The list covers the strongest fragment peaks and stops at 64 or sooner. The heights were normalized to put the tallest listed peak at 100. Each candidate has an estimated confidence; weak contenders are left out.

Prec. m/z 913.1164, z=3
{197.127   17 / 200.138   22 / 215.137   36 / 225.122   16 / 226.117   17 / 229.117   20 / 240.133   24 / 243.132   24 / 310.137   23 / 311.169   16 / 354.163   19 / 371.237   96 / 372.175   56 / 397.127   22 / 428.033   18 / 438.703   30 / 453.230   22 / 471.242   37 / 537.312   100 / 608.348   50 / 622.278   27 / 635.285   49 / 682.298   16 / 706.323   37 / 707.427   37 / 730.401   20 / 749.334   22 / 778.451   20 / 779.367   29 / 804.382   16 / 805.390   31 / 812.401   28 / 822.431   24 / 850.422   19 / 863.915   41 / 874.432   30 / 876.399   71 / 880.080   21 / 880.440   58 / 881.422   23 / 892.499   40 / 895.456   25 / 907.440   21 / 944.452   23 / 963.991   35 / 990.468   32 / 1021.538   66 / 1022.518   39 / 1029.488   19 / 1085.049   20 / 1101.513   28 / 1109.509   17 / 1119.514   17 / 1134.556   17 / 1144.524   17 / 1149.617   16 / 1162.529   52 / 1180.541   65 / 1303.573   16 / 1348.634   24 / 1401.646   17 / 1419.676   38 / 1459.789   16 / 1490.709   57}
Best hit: EIEVLEHGDSAPAAAKENAVAPS(+79.97)PVR
Confidence in the match: high, 99%
Mods: phosphorylation on S23 | Calculated mass: 2736.3120 Da | Backbone bonds with an ion: 16 of 25 | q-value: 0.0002 | Source protein: Paralemmin-1 (PALM, A0A1D5Q535) | Organism: Macaca mulatta | Precursor neutral mass: 2736.327 Da
Matched peaks:
mz,ion
197.127,int(PV)
200.138,int(AK)
215.137,a2+
225.122,b2-H2O+
229.117,int(EV)
240.133,int(APA)
243.132,b2+
311.169,int(APAA)
354.163,b3-H2O+
371.237,y3+
372.175,b3+
453.230,b4-H2O+
471.242,b4+
537.312,y5-H3PO4+
608.348,y6-H3PO4+
635.285,y5+
706.323,y6+
707.427,y7-H3PO4+
730.401,y15-H3PO4++
778.451,y8-H3PO4+
805.390,y7+
822.431,a7+
850.422,b7+
874.432,b17++
880.440,p-H3PO4+++
892.499,y9-H3PO4+
895.456,y19-H3PO4++
907.440,b8+
944.452,y19++
963.991,y20-H3PO4++
990.468,y9+
1021.538,y10-H3PO4+
1085.049,y22-H3PO4++
1101.513,y10-H2O+
1109.509,b10+
1119.514,y10+
1149.617,y11-H3PO4+
1162.529,b11-H2O+
1180.541,b11+
1348.634,b13+
1401.646,b14-H2O+
1419.676,b14+
1459.789,y15-H3PO4+
1490.709,b15+

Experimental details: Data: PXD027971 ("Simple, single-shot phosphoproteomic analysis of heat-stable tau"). Species in the dataset: Macaca mulatta and Rattus norvegicus. The sample: material: dorsolateral prefrontal cortex; time: 25.3 years of age; age group: aged; extract: heat-stable fraction, TiO2 phosphopeptide enrichment. Digestion: trypsin. Instrument: Q Exactive.